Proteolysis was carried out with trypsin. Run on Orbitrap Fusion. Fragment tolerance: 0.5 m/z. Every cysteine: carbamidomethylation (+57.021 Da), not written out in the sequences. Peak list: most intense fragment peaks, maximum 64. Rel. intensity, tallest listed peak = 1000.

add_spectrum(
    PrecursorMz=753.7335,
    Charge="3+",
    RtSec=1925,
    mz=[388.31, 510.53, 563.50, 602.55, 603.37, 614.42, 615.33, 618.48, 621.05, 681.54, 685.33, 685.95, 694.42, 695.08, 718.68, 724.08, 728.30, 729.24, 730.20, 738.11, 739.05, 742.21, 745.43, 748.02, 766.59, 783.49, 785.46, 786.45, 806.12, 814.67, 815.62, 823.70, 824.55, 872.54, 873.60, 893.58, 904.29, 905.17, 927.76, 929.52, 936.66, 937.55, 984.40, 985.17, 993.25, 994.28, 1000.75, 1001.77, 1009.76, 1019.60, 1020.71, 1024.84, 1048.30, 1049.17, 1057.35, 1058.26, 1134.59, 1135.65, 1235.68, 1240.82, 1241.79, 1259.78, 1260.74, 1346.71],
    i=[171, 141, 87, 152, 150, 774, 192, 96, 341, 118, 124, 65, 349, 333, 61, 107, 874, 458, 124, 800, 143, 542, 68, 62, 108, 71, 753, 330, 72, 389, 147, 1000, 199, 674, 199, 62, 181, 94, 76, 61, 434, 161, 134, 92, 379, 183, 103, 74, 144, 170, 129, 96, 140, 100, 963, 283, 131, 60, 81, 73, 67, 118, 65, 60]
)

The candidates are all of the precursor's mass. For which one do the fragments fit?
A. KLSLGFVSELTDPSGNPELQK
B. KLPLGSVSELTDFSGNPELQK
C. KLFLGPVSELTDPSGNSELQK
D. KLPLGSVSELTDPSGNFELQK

B, KLPLGSVSELTDFSGNPELQK. Looking at matched b and y ions, we get 14 for A, 25 for B, 6 for C and 17 for D.

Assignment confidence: very strong, 99%
Fragment assignments: 388.31 y3, 510.53 y9++, 563.50 b11++, 614.42 y5, 615.33 y5 M+1, 618.48 y11++, 621.05 b12++, 694.42 b13++, 728.30 y6, 729.24 y6 M+1, 738.11 b14++, 748.02 prec-H2O+++, 766.59 b15++, 785.46 y7, 786.45 y7 M+1, 814.67 b16-H2O++, 823.70 b16++, 872.54 y8, 873.60 y8 M+1, 893.58 b9-H2O, 904.29 y17++, 927.76 b18-H2O++, 936.66 b18++, 993.25 b19++, 1000.75 y19-H2O++, 1009.76 y19++, 1019.60 y9, 1020.71 y9 M+1, 1048.30 b20-H2O++, 1057.35 b20++, 1134.59 y10, 1135.65 y10 M+1, 1235.68 y11, 1240.82 b12, 1241.79 b12 M+1